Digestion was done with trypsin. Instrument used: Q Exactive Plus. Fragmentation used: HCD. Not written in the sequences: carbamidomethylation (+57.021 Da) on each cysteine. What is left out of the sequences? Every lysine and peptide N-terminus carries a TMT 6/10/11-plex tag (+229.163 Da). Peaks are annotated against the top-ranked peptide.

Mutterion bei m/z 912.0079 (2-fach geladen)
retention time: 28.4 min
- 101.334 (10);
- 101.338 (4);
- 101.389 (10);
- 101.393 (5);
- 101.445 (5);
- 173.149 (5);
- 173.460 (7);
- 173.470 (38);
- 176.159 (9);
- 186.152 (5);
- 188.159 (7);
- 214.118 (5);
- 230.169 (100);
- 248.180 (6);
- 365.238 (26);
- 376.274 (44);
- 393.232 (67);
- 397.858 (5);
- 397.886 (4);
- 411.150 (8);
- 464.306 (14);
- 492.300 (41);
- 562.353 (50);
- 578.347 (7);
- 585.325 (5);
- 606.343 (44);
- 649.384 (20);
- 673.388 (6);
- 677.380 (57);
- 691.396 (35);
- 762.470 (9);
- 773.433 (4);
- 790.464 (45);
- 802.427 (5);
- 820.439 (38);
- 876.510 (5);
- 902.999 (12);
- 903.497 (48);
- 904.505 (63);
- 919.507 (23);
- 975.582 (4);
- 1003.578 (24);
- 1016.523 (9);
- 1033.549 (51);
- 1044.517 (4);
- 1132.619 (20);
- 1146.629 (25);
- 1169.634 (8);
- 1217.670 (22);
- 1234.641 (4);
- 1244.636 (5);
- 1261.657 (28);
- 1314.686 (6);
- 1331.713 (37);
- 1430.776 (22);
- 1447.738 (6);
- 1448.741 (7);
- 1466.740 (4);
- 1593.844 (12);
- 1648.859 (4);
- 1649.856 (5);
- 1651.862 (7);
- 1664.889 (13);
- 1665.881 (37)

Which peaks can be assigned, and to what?
ion	m/z
internal VN	214.118
cleaved tag	230.169
a1	365.238
y1	376.274
b1	393.232
a2	464.306
b2	492.300
y2	562.353
a3	578.347
b3	606.343
a4	649.384
y3-H2O	673.388
b4	677.380
y3	691.396
a5	762.470
b5-NH3	773.433
b5	790.464
y4-H2O	802.427
y4	820.439
a6	876.510
p-H2O(2+)	902.999
p-NH3(2+)	903.497
b6	904.505
y5	919.507
a7	975.582
b7	1003.578
y6-NH3	1016.523
y6	1033.549
b8	1132.619
y7	1146.629
y8	1217.670
b9-NH3	1244.636
b9	1261.657
y9-NH3	1314.686
y9	1331.713
y10	1430.776
b10	1447.738
b10 M+1	1448.741

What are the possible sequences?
{"YVNAINVEEWK": 0.99}

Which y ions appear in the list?
y1, y2, y3, y4, y5, y6, y7, y8, y9 and y10.

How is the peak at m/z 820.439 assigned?
m/z 820.439: y4, the last 4 residues (EEWK), charge 1+.

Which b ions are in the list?
b1, b2, b3, b4, b5, b6, b7, b8, b9 and b10.